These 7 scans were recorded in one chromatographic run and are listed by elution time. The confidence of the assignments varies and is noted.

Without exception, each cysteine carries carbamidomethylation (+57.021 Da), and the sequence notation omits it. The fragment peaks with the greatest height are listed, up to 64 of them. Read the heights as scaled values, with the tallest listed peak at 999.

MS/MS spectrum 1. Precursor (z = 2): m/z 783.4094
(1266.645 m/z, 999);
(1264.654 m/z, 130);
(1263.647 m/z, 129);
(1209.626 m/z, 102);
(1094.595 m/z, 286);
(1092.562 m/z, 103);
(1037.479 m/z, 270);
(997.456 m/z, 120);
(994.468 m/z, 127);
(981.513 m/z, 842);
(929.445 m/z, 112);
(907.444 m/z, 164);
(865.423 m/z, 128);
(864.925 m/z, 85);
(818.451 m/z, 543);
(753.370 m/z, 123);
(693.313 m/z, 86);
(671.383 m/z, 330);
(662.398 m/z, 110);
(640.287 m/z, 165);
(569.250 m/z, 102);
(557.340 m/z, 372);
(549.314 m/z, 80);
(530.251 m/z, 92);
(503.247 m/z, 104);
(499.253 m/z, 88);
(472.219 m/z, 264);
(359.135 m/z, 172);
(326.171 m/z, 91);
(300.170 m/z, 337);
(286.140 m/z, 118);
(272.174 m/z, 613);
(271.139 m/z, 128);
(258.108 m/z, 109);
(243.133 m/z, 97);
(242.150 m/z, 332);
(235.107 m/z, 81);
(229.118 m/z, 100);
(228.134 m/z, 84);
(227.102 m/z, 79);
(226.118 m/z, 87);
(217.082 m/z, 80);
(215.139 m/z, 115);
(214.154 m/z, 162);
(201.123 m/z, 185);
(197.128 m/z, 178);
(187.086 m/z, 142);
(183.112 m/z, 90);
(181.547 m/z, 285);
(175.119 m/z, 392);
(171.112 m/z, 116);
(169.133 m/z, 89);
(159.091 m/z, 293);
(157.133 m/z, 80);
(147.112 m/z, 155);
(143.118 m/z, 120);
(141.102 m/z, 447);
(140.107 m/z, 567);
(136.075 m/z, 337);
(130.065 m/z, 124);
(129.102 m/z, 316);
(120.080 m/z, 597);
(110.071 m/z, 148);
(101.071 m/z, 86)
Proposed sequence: LWGDIYFNPK(prop)TR, 0.90
Ion assignments: 1266.645 is y10, 981.513 is y7, 272.174 is a2, 120.080 is Imm-F, 818.451 is y6, 175.119 is y1, 557.340 is y4, 300.170 is b2, 136.075 is Imm-Y, 671.383 is y5, 159.091 is Imm-W, 1094.595 is y8, 472.219 is b4, 201.123 is internal-DI-CO, 359.135 is internal-WGD, 286.140 is internal-GDI, 1209.626 is y9, 229.118 is internal-DI

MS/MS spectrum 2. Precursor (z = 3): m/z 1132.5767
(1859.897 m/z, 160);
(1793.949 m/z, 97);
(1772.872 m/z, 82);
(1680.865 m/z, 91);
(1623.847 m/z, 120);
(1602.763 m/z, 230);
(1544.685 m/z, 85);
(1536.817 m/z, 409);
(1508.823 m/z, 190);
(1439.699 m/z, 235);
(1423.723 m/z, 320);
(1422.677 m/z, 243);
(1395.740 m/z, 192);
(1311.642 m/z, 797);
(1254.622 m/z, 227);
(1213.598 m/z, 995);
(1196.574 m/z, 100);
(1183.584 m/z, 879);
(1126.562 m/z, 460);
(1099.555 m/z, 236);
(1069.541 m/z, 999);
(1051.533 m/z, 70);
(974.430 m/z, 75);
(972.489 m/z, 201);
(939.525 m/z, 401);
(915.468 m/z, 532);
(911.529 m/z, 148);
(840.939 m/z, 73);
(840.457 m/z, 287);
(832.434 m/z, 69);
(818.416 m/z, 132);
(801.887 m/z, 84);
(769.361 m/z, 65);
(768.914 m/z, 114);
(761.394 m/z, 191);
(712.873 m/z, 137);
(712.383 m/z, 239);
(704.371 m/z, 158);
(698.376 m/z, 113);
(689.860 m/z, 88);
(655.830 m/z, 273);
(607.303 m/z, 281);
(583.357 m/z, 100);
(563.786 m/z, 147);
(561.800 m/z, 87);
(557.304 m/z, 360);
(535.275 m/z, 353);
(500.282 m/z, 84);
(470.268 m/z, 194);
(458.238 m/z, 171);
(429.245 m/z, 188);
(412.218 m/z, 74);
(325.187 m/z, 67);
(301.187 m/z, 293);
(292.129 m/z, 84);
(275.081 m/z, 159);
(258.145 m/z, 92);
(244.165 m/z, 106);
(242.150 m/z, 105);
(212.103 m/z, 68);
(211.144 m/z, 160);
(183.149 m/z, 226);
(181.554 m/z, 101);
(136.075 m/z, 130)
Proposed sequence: RK(prop)ELEQVCNPIISGLYQGAGGPGPGGFGAQGPK, 0.90
Ion assignments: 1069.541 is y12, 1213.598 is b9, 1183.584 is y14, 1311.642 is y16, 915.468 is y10, 1126.562 is y13, 1536.817 is b12, 939.525 is b7, 557.304 is y6, 535.275 is y12^2, 1423.723 is b11, 301.187 is y3, 840.457 is b6, 607.303 is b9^2, 655.830 is b10^2, 1422.677 is y17-NH3, 1099.555 is b8, 1439.699 is y17, 1602.763 is y18, 1254.622 is y15, 183.149 is internal-PI-CO, 972.489 is y11, 470.268 is b3, 1395.740 is a11, 761.394 is y8, 1508.823 is a12, 429.245 is y4, 458.238 is y10^2, 1859.897 is y21, 211.144 is internal-PI, 275.081 is internal-CN, 704.371 is y7, 911.529 is a7, 563.786 is y13^2, 818.416 is y9, 136.075 is Imm-Y, 1623.847 is b13, 768.914 is b12^2, 244.165 is y2, 583.357 is b4, 1196.574 is b9-NH3, 1793.949 is b15, 258.145 is internal-ISG, 1680.865 is b14, 801.887 is y18^2, 292.129 is internal-YQ, 500.282 is y5, 1772.872 is y20, 412.218 is y4-NH3, 840.939 is b14^2, 832.434 is b14-NH3^2, 212.103 is internal-NP, 325.187 is internal-NPI

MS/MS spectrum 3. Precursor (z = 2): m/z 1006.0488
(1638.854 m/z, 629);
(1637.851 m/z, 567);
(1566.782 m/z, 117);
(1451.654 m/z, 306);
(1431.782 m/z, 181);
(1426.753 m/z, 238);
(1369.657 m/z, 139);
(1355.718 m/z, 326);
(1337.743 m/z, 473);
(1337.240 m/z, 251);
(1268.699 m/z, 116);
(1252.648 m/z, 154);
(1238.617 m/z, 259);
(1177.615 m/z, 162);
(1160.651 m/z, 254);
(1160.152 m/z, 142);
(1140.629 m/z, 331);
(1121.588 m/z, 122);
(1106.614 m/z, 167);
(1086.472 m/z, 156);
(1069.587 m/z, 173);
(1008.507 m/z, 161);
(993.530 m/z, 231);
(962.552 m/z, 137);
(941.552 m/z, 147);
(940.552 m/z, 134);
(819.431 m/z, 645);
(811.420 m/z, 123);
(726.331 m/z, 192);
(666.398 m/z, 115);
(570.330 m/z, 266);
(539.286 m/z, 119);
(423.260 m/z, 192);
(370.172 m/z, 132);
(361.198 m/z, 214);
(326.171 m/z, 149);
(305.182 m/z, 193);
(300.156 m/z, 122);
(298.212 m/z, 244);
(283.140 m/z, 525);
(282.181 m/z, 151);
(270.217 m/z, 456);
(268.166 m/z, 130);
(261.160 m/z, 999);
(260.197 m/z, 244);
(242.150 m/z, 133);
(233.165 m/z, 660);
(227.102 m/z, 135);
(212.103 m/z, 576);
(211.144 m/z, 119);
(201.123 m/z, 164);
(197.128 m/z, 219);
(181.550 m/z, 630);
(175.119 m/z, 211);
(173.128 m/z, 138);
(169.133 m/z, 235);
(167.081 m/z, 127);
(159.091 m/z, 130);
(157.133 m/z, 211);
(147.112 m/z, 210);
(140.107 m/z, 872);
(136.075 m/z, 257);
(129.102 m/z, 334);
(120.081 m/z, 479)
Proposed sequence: FLIPNASQAESK(prop)VFYLK, 0.90
Ion assignments: 261.160 is b2, 233.165 is a2, 819.431 is y14^2, 1638.854 is y14 isotope, 1637.851 is y14, 283.140 is internal-PNA, 120.081 is Imm-F, 129.102 is y1-H2O, 1140.629 is y9, 1355.718 is y11, 570.330 is y4, 136.075 is Imm-Y, 260.197 is y2, 1426.753 is y12, 147.112 is y1, 423.260 is y3, 1069.587 is y8, 941.552 is y7 isotope, 940.552 is y7, 370.172 is internal-PNAS, 1268.699 is y10

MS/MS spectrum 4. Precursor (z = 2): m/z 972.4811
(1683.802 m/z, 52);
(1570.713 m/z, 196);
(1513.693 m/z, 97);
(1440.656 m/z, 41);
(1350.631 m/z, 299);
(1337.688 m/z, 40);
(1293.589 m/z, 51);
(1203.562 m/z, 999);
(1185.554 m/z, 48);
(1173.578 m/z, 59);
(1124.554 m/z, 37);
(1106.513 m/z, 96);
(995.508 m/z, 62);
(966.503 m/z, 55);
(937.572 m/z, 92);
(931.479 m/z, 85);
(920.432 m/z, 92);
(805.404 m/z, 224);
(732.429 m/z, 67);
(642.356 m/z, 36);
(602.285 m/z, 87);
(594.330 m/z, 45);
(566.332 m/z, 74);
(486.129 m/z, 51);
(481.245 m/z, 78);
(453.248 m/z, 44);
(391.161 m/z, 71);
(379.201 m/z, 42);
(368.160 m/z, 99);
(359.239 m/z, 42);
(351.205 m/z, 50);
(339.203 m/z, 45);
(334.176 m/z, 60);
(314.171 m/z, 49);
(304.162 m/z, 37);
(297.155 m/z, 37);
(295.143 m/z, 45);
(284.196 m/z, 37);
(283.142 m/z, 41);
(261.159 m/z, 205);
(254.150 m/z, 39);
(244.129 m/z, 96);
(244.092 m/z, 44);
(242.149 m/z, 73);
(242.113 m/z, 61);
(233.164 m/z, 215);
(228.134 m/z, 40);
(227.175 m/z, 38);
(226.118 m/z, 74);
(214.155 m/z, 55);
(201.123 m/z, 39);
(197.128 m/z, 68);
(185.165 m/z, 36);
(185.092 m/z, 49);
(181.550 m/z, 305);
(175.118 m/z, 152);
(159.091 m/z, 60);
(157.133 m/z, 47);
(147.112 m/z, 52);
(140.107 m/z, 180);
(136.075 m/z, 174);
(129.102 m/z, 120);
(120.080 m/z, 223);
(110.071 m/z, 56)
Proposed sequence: FLLGYFPWDSTK(prop)EER, 0.90
Ion assignments: 1203.562 is y9, 1350.631 is y10, 805.404 is y6, 120.080 is Imm-F, 233.164 is a2, 261.159 is b2, 1570.713 is y12, 136.075 is Imm-Y, 175.118 is y1, 368.160 is internal-GYF, 1513.693 is y11, 1106.513 is y8, 920.432 is y7, 602.285 is y9^2, 481.245 is internal-LGYF, 566.332 is a5, 159.091 is Imm-W, 334.176 is internal-LGY, 1683.802 is y13, 314.171 is internal-K(prop)E, 1185.554 is y9-H2O, 594.330 is b5, 227.175 is internal-LL, 284.196 is internal-LLG, 304.162 is y2

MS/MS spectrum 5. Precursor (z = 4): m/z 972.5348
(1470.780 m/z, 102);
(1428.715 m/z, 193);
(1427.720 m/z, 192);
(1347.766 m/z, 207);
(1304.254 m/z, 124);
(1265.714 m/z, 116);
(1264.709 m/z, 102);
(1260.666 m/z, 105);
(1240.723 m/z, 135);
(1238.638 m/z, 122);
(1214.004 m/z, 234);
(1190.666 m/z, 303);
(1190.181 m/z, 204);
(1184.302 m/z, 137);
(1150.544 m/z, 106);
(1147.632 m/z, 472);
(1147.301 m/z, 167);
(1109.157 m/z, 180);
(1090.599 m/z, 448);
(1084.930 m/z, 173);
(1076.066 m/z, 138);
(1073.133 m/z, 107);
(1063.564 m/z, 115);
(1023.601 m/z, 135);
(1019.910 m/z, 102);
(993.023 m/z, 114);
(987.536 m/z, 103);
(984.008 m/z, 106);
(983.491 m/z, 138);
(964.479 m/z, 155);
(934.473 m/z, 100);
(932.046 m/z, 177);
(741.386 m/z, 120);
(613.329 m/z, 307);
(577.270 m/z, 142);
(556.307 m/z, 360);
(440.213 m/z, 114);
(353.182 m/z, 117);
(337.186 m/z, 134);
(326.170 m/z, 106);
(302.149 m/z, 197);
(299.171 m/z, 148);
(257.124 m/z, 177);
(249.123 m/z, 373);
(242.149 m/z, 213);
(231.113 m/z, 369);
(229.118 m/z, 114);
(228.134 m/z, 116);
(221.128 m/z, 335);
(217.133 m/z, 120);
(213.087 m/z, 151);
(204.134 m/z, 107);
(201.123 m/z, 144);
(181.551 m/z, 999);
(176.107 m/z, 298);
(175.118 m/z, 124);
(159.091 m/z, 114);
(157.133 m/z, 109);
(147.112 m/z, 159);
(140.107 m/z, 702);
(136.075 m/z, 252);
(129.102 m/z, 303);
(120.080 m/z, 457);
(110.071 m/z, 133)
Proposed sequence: FTAQGLPDLNHSQVYAVK(prop)TVLQRPLSLIQGPPGTGK, 0.30
Ion assignments: 1147.632 is y32^3 isotope, 120.080 is Imm-F, 1090.599 is y30^3, 249.123 is b2, 231.113 is b2-H2O, 556.307 is y6, 221.128 is a2, 613.329 is y7, 129.102 is y1-H2O, 136.075 is Imm-Y, 1190.181 is y22^2, 302.149 is b3-H2O, 257.124 is internal-AQG, 1147.301 is y32^3, 147.112 is y1, 299.171 is internal-QGL, 577.270 is internal-PDLNH, 1023.601 is y19^2, 110.071 is Imm-H, 741.386 is y8, 353.182 is internal-PPGT, 1265.714 is y13 isotope, 440.213 is internal-PDLN, 1073.133 is y20^2, 204.134 is y2, 326.170 is internal-LPD, 1019.910 is y28^3, 1264.709 is y13

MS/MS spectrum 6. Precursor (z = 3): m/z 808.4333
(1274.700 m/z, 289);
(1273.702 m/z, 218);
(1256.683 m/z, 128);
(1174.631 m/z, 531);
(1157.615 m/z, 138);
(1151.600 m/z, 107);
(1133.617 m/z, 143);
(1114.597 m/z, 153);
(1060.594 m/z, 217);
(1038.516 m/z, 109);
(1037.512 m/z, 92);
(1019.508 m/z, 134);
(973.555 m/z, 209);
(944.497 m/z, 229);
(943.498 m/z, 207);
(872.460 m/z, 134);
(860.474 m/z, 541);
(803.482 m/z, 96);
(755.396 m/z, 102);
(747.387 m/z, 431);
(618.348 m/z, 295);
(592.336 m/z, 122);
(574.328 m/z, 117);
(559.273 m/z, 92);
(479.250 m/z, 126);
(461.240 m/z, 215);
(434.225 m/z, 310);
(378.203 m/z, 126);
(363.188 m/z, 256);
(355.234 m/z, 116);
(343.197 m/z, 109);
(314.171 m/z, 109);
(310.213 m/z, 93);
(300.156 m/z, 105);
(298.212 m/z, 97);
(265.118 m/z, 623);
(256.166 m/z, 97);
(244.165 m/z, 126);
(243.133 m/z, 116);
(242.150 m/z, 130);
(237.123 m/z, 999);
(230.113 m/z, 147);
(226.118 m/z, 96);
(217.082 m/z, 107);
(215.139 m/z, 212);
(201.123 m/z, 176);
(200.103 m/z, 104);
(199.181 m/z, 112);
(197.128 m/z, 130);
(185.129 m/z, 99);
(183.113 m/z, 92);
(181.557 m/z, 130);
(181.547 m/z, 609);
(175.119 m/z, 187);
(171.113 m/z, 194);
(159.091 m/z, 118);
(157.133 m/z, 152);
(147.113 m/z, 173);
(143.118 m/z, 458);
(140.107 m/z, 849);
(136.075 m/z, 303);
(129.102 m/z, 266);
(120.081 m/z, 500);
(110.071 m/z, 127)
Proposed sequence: TYLTITDTQLVNSLLEK(prop)ASEK, 0.90
Ion assignments: 237.123 is a2, 265.118 is b2, 860.474 is y7, 1174.631 is y10, 747.387 is y6, 434.225 is y4, 136.075 is Imm-Y, 618.348 is y5, 1274.700 is y11 isotope, 129.102 is y1-H2O, 363.188 is y3, 1273.702 is y11, 1060.594 is y9, 461.240 is b4-H2O, 215.139 is internal-LT, 973.555 is y8, 201.123 is internal-SL, 147.113 is y1, 230.113 is internal-TQ, 1157.615 is y10-NH3, 1019.508 is b9-H2O, 242.150 is internal-QL, 197.128 is internal-LT-H2O, 1256.683 is y11-NH3, 479.250 is b4, 378.203 is b3, 592.336 is b5, 574.328 is b5-H2O, 243.133 is internal-LE, 1038.516 is b9 isotope, 314.171 is internal-EK(prop), 343.197 is internal-TQL, 217.082 is internal-TD, 256.166 is internal-K(prop)A, 1037.512 is b9, 183.113 is internal-SL-H2O

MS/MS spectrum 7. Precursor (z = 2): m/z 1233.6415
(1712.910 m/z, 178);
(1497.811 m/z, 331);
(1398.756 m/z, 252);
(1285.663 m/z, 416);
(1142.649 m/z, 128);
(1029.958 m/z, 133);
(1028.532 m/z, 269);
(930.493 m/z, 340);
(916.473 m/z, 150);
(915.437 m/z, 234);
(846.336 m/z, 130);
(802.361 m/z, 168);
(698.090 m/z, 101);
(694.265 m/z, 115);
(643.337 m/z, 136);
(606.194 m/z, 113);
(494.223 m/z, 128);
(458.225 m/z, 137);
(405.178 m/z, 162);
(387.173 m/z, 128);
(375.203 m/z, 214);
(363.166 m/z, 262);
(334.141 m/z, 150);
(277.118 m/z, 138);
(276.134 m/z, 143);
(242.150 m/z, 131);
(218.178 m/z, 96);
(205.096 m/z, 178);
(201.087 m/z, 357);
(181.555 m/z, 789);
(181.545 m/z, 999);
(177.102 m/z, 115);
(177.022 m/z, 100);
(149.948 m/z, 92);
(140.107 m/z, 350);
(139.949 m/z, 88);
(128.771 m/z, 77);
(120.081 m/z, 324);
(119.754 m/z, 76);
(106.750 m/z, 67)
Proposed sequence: ISEQSDAK(prop)LKEIVTNFLAGFEA, 0.40
Ion assignments: 1285.663 is b11, 201.087 is y2-H2O, 930.493 is b16^2, 1497.811 is b13, 120.081 is Imm-F, 1028.532 is b9, 363.166 is internal-TNF, 1398.756 is b12, 915.437 is b8, 375.203 is internal-NFL, 1712.910 is b15, 405.178 is y4-H2O, 334.141 is internal-GFE, 276.134 is internal-AGF, 458.225 is b4, 643.337 is b11^2, 242.150 is internal-LAG, 494.223 is y5

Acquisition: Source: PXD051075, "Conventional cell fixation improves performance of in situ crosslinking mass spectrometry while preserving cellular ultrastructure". Organisms in this study: Escherichia coli and Homo sapiens. The sample was digested using trypsin. Recorded with HCD fragmentation (instrument: Orbitrap Eclipse).